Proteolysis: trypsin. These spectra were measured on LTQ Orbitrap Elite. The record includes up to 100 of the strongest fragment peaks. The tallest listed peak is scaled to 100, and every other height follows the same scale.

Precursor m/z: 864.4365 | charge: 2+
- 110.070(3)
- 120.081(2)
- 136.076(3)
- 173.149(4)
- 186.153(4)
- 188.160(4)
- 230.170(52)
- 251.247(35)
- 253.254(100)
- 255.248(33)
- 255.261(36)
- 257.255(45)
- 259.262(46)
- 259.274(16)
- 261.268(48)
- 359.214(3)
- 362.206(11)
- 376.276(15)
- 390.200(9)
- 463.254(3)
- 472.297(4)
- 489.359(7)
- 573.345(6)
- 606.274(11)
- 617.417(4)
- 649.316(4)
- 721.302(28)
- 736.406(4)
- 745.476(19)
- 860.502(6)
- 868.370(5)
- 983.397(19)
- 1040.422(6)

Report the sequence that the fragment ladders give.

The precursor is at m/z 864.4365, its charge is 2+, and its neutral mass is 1726.858 Da.

y series, read from the C-terminus, beginning at water plus a proton (19.018):
y1 376.276: +357.258 = K(+229.16)
y2 489.359: +113.083 = L/I
y3 617.417: +128.058 = Q
y ion 745.476: +128.059 = a gap, perhaps Q, or A + G
y ion 860.502: +115.026 = maybe D
Taking the last y ion from MH+ leaves 867.36 = a gap, left open

b ladder from the N-terminus, baseline proton = 1.007:
b1 390.200: +389.193 = C(+57.02) with the terminal +229.16
b3 606.274: +216.074 = a gap, perhaps D + T, or E + S
b4 721.302: +115.028 = D
b5 868.370: +147.068 = F
b6 983.397: +115.027 = maybe D
b7 1040.422: +57.025 = G

Given the precursor mass, the b ion at 1040.422 and the y ion at 617.417 break bonds that are 71.03 apart: A

What the steps support is [TMT6plex]-C[Carbamidomethyl]{216.074}DF{115.027}GAQLK[TMT6plex]; they leave the rest open. I and L are not distinguished.

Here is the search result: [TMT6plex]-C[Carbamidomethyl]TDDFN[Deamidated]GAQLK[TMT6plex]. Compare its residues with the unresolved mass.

216.074 = TD (calculated 216.075)
115.027 = N[Deamidated] (calculated 115.027)
Total: 1726.860 Da calculated, 1726.858 Da from the precursor.

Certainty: confident
Fragment annotation:
- 230.170: cleaved tag
- 721.302: b4
- 745.476: y5
- 983.397: b6
- 376.276: y1
- 606.274: b3
- 362.206: a1
- 390.200: b1
- 489.359: y2
- 860.502: y6
- 1040.422: b7
- 868.370: b5
- 617.417: y3
- 463.254: a2
- 120.081: imm F